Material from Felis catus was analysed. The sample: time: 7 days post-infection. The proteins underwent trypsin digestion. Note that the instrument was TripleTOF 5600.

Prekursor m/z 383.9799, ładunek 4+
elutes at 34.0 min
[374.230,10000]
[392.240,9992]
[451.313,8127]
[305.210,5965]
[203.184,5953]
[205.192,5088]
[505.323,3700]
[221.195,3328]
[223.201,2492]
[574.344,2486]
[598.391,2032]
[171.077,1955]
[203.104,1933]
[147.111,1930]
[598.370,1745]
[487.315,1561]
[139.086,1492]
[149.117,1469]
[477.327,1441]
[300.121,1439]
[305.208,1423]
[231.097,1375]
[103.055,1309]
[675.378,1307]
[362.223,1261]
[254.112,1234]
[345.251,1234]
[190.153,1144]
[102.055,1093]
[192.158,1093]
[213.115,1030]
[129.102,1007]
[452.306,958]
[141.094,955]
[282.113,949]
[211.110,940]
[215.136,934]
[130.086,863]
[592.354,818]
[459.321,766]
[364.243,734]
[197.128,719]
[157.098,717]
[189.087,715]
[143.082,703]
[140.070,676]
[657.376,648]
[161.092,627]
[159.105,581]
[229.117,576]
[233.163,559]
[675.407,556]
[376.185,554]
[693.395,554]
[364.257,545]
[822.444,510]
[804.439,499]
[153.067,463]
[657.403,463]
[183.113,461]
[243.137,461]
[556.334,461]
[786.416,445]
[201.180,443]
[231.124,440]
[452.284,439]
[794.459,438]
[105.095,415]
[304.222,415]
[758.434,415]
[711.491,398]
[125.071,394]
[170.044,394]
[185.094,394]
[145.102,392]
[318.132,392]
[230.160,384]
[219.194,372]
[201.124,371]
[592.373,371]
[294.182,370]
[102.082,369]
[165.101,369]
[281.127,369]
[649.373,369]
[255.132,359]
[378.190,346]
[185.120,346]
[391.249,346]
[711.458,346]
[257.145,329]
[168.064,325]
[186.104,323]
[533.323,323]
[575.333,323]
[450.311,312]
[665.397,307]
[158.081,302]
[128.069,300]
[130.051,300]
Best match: [iTRAQ8plex]-SLSTEIFK[iTRAQ8plex] (about even) or [iTRAQ8plex]-SLSTELFK[iTRAQ8plex] (about even)
Mass alone cannot separate the I and L versions.
Fragment annotation (best match): imm. E = 102.055; tag ion = 305.210; a1 = 364.243; b1 = 392.240; y1 = 451.313; a2 = 477.327; b2-H2O = 487.315; b2 = 505.323; b3-H2O = 574.344; b3 = 592.354; b4 = 693.395; y3 = 711.458; b5-H2O = 804.439; b5 = 822.444